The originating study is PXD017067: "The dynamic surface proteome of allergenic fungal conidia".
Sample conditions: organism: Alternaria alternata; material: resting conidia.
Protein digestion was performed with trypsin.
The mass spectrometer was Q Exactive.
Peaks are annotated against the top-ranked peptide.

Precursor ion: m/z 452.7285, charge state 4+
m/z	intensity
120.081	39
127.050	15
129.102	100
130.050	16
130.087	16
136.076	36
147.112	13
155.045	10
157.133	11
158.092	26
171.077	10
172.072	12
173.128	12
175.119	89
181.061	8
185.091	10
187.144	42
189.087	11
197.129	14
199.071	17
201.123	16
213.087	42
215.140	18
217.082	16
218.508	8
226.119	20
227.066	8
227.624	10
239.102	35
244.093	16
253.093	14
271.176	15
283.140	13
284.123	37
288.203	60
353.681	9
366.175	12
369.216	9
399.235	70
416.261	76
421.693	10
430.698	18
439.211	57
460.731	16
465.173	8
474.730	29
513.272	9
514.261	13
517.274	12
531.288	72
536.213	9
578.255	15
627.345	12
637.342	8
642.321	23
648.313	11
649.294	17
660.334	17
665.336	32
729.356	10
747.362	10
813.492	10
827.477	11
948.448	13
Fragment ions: 175.12 (y1), 416.26 (y3), 531.29 (y4), 399.24 (y3-NH3), 288.20 (y2), 439.21 (b8++), 213.09 (internal PD), 284.12 (internal PDA), 665.34 (b6), 474.73 (b9++), 158.09 (y1-NH3), 642.32 (y5-H2O), 430.70 (b8-NH3++), 660.33 (y5), 199.07 (internal SE-H2O), 217.08 (internal SE), 244.09 (internal DQ), 201.12 (internal IS), 271.18 (y2-NH3), 253.09 (internal DH), 948.45 (b9), 514.26 (y4-NH3), 283.14 (b3-NH3), 173.13 (internal IS-CO), 172.07 (b2), 366.18 (internal IDH), 189.09 (internal SE-CO), 648.31 (b6-NH3), 729.36 (y6-H2O), 155.05 (b2-NH3), 747.36 (y6), 185.09 (internal PD-CO), 637.34 (a6), 465.17 (internal DHPD)
Leading candidate: GNKIDHPDAISEDQLR - confident
Theoretical neutral mass: 1806.8860 Da
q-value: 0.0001
Observed mass: 1806.885 Da
Residues the ladder does not order: G1-N2, K3-H6, P7-D8